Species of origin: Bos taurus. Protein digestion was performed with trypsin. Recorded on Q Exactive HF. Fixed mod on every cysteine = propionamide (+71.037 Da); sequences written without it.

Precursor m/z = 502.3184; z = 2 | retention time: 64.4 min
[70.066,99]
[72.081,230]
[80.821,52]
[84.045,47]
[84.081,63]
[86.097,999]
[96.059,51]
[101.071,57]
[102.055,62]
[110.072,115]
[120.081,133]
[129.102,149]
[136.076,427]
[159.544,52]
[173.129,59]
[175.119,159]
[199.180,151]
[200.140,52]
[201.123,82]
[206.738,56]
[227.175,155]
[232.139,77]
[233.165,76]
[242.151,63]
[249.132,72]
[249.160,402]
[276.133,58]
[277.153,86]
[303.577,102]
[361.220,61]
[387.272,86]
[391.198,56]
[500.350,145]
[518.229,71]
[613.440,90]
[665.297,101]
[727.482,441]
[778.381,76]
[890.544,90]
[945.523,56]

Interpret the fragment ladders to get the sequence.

In neutral form, the 2+ precursor at m/z 502.3184 has a mass of 1002.622 Da.

Series: y; read from: C-terminus; start: water plus a proton (19.018):
y1 175.119: +156.101 = R
y3 387.272: +212.153 = a gap (could be L/I + V, in either order)
y4 500.350: +113.078 = L/I
y5 613.440: +113.090 = L/I
y6 727.482: +114.042 = N
y7 890.544: +163.062 = Y
Whole peptide (MH+) minus the last y ion: 113.09 = L/I

b ions read from the N-terminal end; the starting point is a proton (1.007):
b2 277.153: +276.146 = a gap (could be L/I + Y, in either order)
b3 391.198: +114.045 = N

These steps get as far as LYNLL<212.153>R, leaving the gaps open. Leu and Ile weigh the same, so both are written L.

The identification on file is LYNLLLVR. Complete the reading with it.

212.153 = LV (calculated 212.152)
The whole peptide comes to 1002.623 Da, against 1002.622 measured.

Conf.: high, 99%
Annotation:
immonium V 72.081
immonium L/I 86.097
immonium Y 136.076
y1 175.119
int(LL-CO) 199.180
int(LL) 227.175
a2 249.160
b2 277.153
y3 387.272
b3 391.198
y4 500.350
y5 613.440
y6 727.482
y7 890.544